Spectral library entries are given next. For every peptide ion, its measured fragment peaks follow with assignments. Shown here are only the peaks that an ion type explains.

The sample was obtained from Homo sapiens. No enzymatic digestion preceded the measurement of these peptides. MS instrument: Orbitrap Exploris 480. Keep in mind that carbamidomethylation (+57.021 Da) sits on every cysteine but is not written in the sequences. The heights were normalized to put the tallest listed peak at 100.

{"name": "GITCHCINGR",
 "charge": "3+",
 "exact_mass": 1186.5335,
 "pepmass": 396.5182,
 "Mz": [110.071, 143.118, 171.113, 175.120, 232.141, 234.091, 262.085, 298.097, 346.184, 378.683, 390.515, 399.146, 450.188, 458.698, 459.269, 500.217, 500.713, 509.222, 619.299, 756.359],
 "h": [29, 100, 14, 4, 4, 4, 5, 6, 14, 39, 6, 6, 4, 22, 10, 4, 4, 67, 32, 30],
 "label": ["immonium H", "a2", "b2", "y1", "y2", "int TC-CO", "int TC", "int CH", "y3", "y6²⁺", "precursor-H2O³⁺", "int TCH", "y7-NH3²⁺", "y7²⁺", "y4", "y8-H2O²⁺", "y8-NH3²⁺", "y8²⁺", "y5", "y6"]}
Assignment confidence: high, 99%